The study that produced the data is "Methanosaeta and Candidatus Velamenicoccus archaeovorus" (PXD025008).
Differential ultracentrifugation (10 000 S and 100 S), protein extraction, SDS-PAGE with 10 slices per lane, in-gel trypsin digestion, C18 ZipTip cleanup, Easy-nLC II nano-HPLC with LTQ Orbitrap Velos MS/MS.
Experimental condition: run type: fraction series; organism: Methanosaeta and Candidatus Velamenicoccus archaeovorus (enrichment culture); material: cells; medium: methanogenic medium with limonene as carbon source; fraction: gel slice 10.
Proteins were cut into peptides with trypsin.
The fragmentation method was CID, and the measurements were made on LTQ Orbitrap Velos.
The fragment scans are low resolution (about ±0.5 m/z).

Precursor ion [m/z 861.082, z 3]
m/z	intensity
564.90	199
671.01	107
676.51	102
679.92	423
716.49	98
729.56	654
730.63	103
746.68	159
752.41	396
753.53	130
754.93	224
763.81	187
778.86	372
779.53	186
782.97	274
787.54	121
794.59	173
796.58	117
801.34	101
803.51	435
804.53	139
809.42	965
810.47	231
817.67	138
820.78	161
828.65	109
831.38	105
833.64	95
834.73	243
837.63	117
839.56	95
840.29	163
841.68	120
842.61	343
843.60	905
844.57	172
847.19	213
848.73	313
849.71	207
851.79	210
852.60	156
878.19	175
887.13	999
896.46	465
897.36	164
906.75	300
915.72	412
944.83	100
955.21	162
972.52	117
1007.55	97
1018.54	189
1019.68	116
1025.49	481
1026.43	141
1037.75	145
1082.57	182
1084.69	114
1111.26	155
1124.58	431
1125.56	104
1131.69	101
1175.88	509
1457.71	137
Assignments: 752.41 y6+, 809.42 y7+ +G, 896.46 y8+ +S, 1025.49 y9+ +E, 1124.58 y10+ +V, 676.51 y13++ +AGV, 716.49 b6+, 787.54 b7+ +A, 679.92 b13++, 1457.71 b14+ +V, 729.56 b14++, 778.86 b15++ +V, 843.60 b16++ +E, 887.13 b17++ +S, 915.72 b18++ +G, 1037.75 b20++ +PM(ox), 1111.26 b21++ +F, 1175.88 b22++ +E, 671.01 b13-H2O++, 878.19 b17-H2O++, 955.21 b19-H2O++, 753.53 y6+ isotope, 810.47 y7+ isotope, 897.36 y8+ isotope, 1026.43 y9+ isotope, 1125.56 y10+ isotope
Rank 1: VVDRFVADAQEAGVVESGPM(ox)FEGR
Estimated probability: 99%
Lower-ranked matches: none found
Modified residues: oxidation on M20
Chemical formula: C111H173N31O38S
Matched intensity: 58%
Bond coverage: 12 of 23
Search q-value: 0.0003
Precursor neutral mass: 2580.224 Da